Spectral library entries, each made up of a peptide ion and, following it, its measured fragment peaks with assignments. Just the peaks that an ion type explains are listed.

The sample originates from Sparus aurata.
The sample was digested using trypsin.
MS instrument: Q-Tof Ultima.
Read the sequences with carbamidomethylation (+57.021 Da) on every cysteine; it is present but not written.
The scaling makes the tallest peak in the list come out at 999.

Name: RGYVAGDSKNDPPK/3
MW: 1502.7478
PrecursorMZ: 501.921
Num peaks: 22
216.1388 87 SK internal
226.1549 160 y2-H2O
244.1696 684 y2
323.2071 114 y3-H2O
341.2261 999 y3
349.2031 117 a3
377.2029 236 b3
445.2093 114 DSKN internal
448.2740 293 a4
476.2691 368 b4
519.3168 167 a5
547.3040 234 b5
576.3394 71 a6
604.3271 189 b6
679.3416 85 b13(2+)
702.3318 189 b7-NH3
719.3574 977 b7
778.3968 154 a8
788.3810 108 b8-H2O
806.3914 242 b8
934.4857 90 b9
1145.5400 68 b11-H2O
Chance of being right: 0.99